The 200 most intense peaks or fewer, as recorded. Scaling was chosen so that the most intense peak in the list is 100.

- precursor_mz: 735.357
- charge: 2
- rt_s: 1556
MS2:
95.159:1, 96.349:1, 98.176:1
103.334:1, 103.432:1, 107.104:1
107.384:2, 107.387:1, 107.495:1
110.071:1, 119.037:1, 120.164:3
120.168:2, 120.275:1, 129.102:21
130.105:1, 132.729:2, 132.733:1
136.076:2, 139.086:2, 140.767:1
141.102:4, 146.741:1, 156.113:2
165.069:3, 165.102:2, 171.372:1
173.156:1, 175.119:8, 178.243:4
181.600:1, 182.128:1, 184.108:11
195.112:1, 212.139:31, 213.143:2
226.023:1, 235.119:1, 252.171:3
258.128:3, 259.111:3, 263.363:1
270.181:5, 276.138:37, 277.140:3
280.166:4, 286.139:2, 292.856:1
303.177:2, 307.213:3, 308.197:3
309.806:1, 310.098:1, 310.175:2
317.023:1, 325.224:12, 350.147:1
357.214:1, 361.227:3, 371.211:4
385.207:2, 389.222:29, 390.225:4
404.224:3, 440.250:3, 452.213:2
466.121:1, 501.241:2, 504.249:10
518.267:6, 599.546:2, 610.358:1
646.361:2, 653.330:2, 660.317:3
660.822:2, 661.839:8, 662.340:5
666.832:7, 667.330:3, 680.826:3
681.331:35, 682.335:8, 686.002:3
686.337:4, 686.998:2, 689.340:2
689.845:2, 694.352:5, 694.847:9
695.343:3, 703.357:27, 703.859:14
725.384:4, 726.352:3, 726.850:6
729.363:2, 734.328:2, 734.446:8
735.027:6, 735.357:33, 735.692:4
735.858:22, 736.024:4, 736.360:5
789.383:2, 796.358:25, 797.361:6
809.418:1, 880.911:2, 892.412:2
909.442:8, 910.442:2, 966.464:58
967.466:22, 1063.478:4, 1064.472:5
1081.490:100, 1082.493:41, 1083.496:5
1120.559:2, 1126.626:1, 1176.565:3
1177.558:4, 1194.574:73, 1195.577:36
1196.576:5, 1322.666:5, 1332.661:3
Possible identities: {"M[+15.9949]KIDGLDYNTQR": "99%"}
Elemental formula: C61H100N18O22S; Calculated monoisotopic mass: 1468.6980 Da; Matched intensity: 79%; Bonds covered: 11 of 11; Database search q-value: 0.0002; Neutral mass: 1468.699 Da; Residues whose order the peaks leave open: none
Annotation: [(136.08, "imm. Y"), (175.12, "y1"), (212.14, "b2-64"), (213.14, "b2-64 M+1"), (258.13, "b2-18"), (259.11, "b2-17"), (276.14, "b2"), (277.14, "b2 M+1"), (286.14, "IDG internal"), (303.18, "y2"), (325.22, "b3-64"), (357.21, "KID internal"), (361.23, "a3"), (371.21, "b3-18"), (389.22, "b3"), (390.23, "b3 M+1"), (404.22, "y3"), (440.25, "b4-64"), (501.24, "y4-17"), (504.25, "b4"), (518.27, "y4"), (610.36, "b6-64"), (653.33, "y11-17^2+"), (661.84, "y11^2+"), (662.34, "y11^2+ M+1"), (681.33, "y5"), (682.34, "y5 M+1"), (703.36, "p-64^2+"), (703.86, "p-64^2+ M+1"), (725.38, "b7-64"), (726.35, "p-18^2+"), (726.85, "p-17^2+"), (735.36, "p^2+"), (735.86, "p^2+ M+1"), (736.36, "p^2+ M+2"), (789.38, "b7"), (796.36, "y6"), (797.36, "y6 M+1"), (892.41, "y7-17"), (909.44, "y7"), (910.44, "y7 M+1"), (966.46, "y8"), (967.47, "y8 M+1"), (1063.48, "y9-18"), (1064.47, "y9-17"), (1081.49, "y9"), (1082.49, "y9 M+1"), (1083.50, "y9 M+2"), (1176.57, "y10-18"), (1177.56, "y10-17"), (1194.57, "y10"), (1195.58, "y10 M+1"), (1196.58, "y10 M+2"), (1322.67, "y11")]

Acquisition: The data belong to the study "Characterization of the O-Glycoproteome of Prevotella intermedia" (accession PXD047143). The sample was prepared from Prevotella intermedia ATCC 25611 = DSM 20706. Experimental condition: strain: ATCC 25611. enzyme=trypsin. Which instrument and fragmentation? Orbitrap Fusion Lumos and HCD.